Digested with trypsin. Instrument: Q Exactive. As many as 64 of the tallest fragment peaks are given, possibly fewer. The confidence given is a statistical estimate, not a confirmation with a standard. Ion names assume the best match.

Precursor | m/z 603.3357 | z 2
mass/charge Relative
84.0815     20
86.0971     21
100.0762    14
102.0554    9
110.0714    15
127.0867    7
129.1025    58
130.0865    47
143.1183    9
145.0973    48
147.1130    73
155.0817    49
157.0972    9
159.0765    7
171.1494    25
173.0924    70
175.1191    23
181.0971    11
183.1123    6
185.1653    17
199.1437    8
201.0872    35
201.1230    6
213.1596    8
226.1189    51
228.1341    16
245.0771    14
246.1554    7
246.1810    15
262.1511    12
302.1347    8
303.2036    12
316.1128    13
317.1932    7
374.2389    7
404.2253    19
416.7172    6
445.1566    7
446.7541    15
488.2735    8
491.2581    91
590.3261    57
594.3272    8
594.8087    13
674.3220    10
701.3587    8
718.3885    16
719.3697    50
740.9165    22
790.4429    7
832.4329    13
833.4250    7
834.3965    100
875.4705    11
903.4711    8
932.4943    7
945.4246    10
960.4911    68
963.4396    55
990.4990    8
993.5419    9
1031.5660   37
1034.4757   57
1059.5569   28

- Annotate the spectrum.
  147.1130 = y(1) | 960.4911 = b(9) | 129.1025 = y(1)-H2O | 719.3697 = y(7)-NH3 | 130.0865 = y(1)-NH3 | 1031.5660 = a(10) | 1059.5569 = b(10) | 171.1494 = a(2) | 84.0815 = imm(K-NH3) | 228.1341 = internal AGV | 718.3885 = b(6) | 446.7541 = y(8)++ | 246.1810 = y(2) | 832.4329 = b(7) | 303.2036 = y(3) | 875.4705 = y(8)-NH3 | 990.4990 = y(9)-NH3 | 903.4711 = b(8) | 594.3272 = prec-H2O++ | 701.3587 = b(6)-NH3 | 199.1437 = b(2) | 932.4943 = a(9) | 374.2389 = y(4) | 416.7172 = b(7)++

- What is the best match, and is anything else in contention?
  VVDRTFNAGVK
Certainty: 99%
Further peaks fit a co-eluting peptide: ATAEDEVSSAAR (2+), giving 173.0924 = b(2) | 175.1191 = y(1) | 246.1554 = y(2) | 317.1932 = y(3) | 404.2253 = y(4) | 491.2581 = y(5) | 590.3261 = y(6) | 834.3965 = y(8) | 963.4396 = y(9) | 1034.4757 = y(10)